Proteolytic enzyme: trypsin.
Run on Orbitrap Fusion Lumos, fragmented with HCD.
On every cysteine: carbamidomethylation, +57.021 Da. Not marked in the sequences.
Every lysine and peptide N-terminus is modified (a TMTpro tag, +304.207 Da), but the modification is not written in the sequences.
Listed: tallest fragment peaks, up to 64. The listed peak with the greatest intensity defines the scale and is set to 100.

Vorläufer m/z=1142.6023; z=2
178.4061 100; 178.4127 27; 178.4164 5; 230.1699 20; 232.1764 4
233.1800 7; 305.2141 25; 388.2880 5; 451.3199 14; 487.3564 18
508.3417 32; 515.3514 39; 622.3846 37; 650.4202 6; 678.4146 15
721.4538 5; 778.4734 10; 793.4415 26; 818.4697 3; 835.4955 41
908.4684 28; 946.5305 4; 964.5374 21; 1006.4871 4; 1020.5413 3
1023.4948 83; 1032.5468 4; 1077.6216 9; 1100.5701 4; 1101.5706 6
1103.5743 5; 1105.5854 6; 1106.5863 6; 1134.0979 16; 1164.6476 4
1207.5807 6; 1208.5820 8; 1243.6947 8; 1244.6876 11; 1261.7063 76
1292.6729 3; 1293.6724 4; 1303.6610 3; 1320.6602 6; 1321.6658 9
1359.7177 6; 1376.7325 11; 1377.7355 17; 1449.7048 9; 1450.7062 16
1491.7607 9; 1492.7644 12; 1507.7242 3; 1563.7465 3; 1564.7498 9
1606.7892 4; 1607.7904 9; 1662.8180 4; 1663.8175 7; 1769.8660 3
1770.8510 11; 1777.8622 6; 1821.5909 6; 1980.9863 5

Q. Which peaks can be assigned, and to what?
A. 451.3199: y1 +K, 508.3417: y2 +G, 622.3846: y3 +N, 721.4538: y4 +V, 778.4734: y5 +G, 835.4955: y6 +G, 964.5374: y7 +E, 1077.6216: y8 +L, 1164.6476: y9 +S, 1261.7063: y10 +P, 1376.7325: y11 +D, 1491.7607: y12 +D, 1606.7892: y13 +D, 1769.8660: y14 +Y, 515.3514: b2 +PI, 678.4146: b3 +Y, 793.4415: b4 +D, 908.4684: b5 +D, 1023.4948: b6 +D, 1207.5807: b8 +PS, 1320.6602: b9 +L, 1449.7048: b10 +E, 1563.7465: b12 +GG, 1662.8180: b13 +V, 818.4697: y6-17, 946.5305: y7-18, 1243.6947: y10-18, 1244.6876: y10-17, 1359.7177: y11-17, 487.3564: a2, 650.4202: a3, 1292.6729: a9, 1134.0979: precursor-17(2+), 305.2141: intact tag, 1208.5820: b8+i, 1293.6724: a9+i, 1321.6658: b9+i, 1377.7355: y11+i, 1450.7062: b10+i, 1492.7644: y12+i, 1663.8175: b13+i

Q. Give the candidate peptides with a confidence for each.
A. PIYDDDPSLEGGVNGK - 0.99

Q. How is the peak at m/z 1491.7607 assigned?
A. m/z 1491.7607 is labelled y12, which refers to the last 12 residues (DDPSLEGGVNGK), charge 1+.

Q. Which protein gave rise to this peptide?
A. DNA (cytosine-5)-methyltransferase 1 (DNMT1, P26358), residues 441 to 456.

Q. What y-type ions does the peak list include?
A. y1, y2, y3, y4, y5, y6, y7, y8, y9, y10, y11, y12, y13 and y14.

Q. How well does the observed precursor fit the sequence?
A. Using the theoretical m/z of 1142.6013, one obtains an error of +0.9 ppm.